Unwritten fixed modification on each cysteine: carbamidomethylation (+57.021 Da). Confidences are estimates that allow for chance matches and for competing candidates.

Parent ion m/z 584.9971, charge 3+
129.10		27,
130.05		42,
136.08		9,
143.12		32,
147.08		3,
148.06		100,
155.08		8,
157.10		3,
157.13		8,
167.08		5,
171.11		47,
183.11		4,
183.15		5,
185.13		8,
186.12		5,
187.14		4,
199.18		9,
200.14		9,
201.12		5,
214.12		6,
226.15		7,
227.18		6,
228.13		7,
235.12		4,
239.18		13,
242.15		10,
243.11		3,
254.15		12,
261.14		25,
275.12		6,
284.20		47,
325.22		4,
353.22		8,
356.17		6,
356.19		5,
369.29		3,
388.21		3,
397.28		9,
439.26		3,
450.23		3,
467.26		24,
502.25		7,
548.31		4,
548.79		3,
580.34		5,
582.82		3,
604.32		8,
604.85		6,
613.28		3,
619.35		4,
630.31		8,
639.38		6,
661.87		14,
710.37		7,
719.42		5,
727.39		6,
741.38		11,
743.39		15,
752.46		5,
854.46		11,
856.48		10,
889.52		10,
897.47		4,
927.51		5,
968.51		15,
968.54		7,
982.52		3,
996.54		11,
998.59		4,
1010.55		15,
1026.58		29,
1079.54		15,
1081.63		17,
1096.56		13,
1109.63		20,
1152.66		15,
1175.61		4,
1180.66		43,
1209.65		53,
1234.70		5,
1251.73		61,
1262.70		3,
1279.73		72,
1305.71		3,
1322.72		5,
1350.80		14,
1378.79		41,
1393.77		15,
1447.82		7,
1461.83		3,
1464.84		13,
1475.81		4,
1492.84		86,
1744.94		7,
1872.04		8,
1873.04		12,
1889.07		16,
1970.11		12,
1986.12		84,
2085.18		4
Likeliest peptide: VAILQNLHHPGVVNLE
Reliability: very high
Molecular formula: C79H129N23O22 | Precursor mass error: +0.7 ppm | Share of listed intensity explained: 63% | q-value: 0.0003 | From protein: Serine/threonine-protein kinase D1 (PRKD1, Q15139) | Location: 631-646 | Taxon: Homo sapiens | Residues the ladder does not order: V1-A2, Q5-N6, P10-G11
Annotated peaks: 148.06 y1 | 1492.84 b14 | 1279.73 b12 | 1251.73 a12 | 171.11 b2 | 284.20 b3 | 1180.66 b11 | 130.05 y1-18 | 1378.79 b13 | 143.12 a2 | 1026.58 b9 | 129.10 int(GV-28) | 261.14 y2 | 467.26 int(PGVVN) | 1152.66 a11 | 1350.80 a13 | 1464.84 a14 | 254.15 int(PGV) | 242.15 int(LQ) | 889.52 b8 | 200.14 int(NL-28) | 199.18 int(IL-28) | 397.28 b4 | 155.08 int(PG) | 353.22 int(PGVV) | 157.13 int(AI-28) | 185.13 int(AI) | 228.13 int(NL) | 710.37 y7-17 | 502.25 int(NLHH) | 727.39 y7 | 227.18 int(IL) | 275.12 int(HH) | 639.38 b6 | 214.12 int(VN) | 580.34 int(PGVVNL) | 752.46 b7 | 356.19 int(LQN) | 186.12 int(VN-28) | 1475.81 b14-17 | 998.59 a9 | 235.12 int(HP) | 388.21 int(LHH) | 1262.70 b12-17 | 369.29 a4 | 243.11 int(QN) | 157.10 int(GV)

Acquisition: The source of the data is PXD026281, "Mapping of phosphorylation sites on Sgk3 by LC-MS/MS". The sample was taken from Homo sapiens. Sample details: strain: HEK 293T cells (expression host); material: purified recombinant Sgk3 protein; extract: GluC digest. Digestion was done with Glu-C. Tandem mass spectra were obtained on Q Exactive. The software merged each recognised isotope cluster into one peak at charge 1.